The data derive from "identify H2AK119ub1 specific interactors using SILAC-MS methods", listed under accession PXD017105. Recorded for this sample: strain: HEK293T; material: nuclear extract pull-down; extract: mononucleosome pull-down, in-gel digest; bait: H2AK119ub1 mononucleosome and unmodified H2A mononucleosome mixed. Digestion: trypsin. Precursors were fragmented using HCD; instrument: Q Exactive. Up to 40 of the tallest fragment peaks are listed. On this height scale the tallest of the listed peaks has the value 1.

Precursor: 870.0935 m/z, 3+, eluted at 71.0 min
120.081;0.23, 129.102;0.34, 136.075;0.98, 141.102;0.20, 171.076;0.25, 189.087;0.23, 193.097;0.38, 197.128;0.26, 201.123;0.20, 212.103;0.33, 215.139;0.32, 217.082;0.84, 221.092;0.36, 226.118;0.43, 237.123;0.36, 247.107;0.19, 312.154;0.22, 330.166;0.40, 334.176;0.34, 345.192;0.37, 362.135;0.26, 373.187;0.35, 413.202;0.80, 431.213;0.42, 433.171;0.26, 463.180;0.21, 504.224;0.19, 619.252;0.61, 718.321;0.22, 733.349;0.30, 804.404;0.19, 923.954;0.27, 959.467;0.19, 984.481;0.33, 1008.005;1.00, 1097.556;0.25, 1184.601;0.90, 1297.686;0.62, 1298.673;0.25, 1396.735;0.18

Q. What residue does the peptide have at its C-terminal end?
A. That is arginine (R).

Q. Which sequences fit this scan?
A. TDITYPAGFMDVISIDK[Label:13C(6)15N(2)]TGENFR[Label:13C(6)15N(4)]
Est. probability: 99%

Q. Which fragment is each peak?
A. 1008.005 (y_18++), 136.075 (Y immonium), 1184.601 (y_10), 217.082 (b_2), 413.202 (b_4-H2O), 1297.686 (y_11), 619.252 (int. PAGFMD), 226.118 (int. PAG), 431.213 (b_4), 330.166 (b_3), 373.187 (int. PAGF), 984.481 (y_8), 215.139 (int. IT), 733.349 (y_6), 923.954 (y_16++), 197.128 (int. IT-H2O), 1097.556 (y_9), 120.081 (F immonium), 189.087 (a_2), 312.154 (b_3-H2O), 201.123 (int. IS), 504.224 (int. PAGFM), 959.467 (y_17++), 1396.735 (y_12)

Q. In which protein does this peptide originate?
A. Small ribosomal subunit protein eS4, X isoform (RPS4X, P62701), residues 78 to 100.

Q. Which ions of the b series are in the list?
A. b2, b3 and b4.